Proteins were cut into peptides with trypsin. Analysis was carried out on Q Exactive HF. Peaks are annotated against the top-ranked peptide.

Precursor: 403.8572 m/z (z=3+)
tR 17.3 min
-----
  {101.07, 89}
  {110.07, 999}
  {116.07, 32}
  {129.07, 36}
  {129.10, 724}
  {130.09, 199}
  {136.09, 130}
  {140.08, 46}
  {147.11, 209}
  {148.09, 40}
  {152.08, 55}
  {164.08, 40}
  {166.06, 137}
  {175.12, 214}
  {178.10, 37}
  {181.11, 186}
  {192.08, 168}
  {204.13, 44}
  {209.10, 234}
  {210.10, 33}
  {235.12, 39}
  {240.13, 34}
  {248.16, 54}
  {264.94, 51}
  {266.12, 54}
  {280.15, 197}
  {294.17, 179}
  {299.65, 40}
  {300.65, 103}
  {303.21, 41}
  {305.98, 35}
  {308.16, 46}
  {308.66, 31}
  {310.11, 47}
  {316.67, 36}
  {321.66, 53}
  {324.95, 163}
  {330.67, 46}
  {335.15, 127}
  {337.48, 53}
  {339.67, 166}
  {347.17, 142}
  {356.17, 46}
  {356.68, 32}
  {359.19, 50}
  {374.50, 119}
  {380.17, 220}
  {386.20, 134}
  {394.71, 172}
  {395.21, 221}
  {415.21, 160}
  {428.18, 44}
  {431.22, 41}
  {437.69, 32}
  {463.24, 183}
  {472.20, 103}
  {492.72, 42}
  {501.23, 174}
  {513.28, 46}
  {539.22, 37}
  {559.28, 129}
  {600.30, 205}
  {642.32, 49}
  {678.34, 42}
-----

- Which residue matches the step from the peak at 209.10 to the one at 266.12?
  With a residue mass of 57.02, glycine (G) matches the gap of 57.02.

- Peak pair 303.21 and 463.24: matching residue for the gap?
  The spacing of 160.03 matches cysteine (C) with carbamidomethylation, whose residue mass is 160.03.

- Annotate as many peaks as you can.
  147.11 y1; 303.21 y2; 463.24 y3; 600.30 y4; 300.65 y4++; 415.21 y6++; 501.23 y8++; 380.17 y9+++; 209.10 b2; 266.12 b3; 129.10 y1-H2O; 130.09 y1-NH3; 356.17 y5-NH3++; 492.72 y8-NH3++; 181.11 a2; 310.11 internal-HGD; 101.07 immonium Q; 110.07 immonium H

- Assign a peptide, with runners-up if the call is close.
  AHGDTQHC[+57.0215]RK
Posterior probability: 99%